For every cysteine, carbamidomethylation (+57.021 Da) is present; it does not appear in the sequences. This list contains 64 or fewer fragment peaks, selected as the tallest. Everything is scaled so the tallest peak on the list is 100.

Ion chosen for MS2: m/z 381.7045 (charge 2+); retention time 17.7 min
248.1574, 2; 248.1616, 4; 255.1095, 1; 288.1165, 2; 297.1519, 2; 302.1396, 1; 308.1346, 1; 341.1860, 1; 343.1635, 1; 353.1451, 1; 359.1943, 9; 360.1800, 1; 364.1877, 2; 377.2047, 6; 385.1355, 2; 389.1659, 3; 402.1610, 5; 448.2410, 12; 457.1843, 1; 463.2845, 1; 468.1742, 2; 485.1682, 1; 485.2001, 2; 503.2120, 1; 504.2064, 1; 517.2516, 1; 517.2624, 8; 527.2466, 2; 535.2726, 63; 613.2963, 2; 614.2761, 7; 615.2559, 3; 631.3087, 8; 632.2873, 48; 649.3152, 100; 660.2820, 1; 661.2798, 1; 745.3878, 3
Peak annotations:
* 248.16 = y(2)
* 377.20 = y(3)
* 448.24 = y(4)
* 535.27 = y(5)
* 649.32 = y(6)
* 359.19 = y(3)-H2O
* 360.18 = y(3)-NH3
* 517.26 = y(5)-H2O
* 631.31 = y(6)-H2O
* 632.29 = y(6)-NH3
* 297.15 = b(3)-H2O
* 389.17 = int SAET
* 402.16 = int NSAE
Candidate sequences:
1) LNSAETK: 99%
Mods: none | Formula: C31H55N9O13 | Monoisotopic mass: 761.3919 Da | Cleavages seen: 5 of 6 | Protein match: Capsid and scaffold protein (A0A6M4B771) | Precursor neutral mass: 761.394 Da

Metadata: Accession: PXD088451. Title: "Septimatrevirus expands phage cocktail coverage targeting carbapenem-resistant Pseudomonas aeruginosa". Enzyme: trypsin. MS/MS acquired on timsTOF HT.